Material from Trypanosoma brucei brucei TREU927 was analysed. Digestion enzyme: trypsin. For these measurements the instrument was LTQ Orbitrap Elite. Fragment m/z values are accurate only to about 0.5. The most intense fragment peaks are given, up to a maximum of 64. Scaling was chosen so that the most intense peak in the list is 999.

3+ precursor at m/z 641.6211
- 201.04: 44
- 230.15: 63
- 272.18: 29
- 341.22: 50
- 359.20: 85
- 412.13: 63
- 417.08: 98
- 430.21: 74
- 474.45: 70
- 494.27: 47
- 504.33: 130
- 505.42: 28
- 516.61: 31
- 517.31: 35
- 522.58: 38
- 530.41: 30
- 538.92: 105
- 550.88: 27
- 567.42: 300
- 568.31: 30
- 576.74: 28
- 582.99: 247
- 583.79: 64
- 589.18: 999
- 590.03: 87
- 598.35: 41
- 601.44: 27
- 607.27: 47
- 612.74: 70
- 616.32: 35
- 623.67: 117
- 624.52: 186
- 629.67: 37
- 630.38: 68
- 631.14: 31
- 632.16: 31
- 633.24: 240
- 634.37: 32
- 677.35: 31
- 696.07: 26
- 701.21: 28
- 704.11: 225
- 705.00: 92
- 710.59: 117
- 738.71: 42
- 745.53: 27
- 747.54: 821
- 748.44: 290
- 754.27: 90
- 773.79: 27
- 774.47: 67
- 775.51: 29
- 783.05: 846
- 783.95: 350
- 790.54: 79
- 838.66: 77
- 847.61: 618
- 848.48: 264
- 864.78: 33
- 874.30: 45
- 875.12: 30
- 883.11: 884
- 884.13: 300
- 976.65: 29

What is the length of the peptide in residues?
Its length is 19 residues.

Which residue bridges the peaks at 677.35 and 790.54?
The residue mass of leucine or isoleucine (L/I) is 113.08, which matches the gap of 113.19.

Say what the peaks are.
504.33 is y5, 633.24 is y6 +E, 474.45 is y9++ +DKA, 538.92 is y10++ +E, 567.42 is y11++ +G, 623.67 is y12++ +I, 704.11 is y13++ +C[Carbamidomethyl], 747.54 is y14++ +S, 783.05 is y15++ +A, 847.61 is y16++ +E, 883.11 is y17++ +A, 589.18 is y17+++, 230.15 is b3 +SAA, 359.20 is b4 +E, 430.21 is b5 +A, 517.31 is b6 +S, 677.35 is b7 +C[Carbamidomethyl], 790.54 is b8 +I, 710.59 is b14++, 754.27 is b15++ +S, 616.32 is y6-NH3, 341.22 is b4-H2O, 417.08 is y4 or y8++, 505.42 is y5 M+1, 634.37 is y6 M+1

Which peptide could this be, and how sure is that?
  SAAEASC[Carbamidomethyl]IGEDKAESGNAR 99%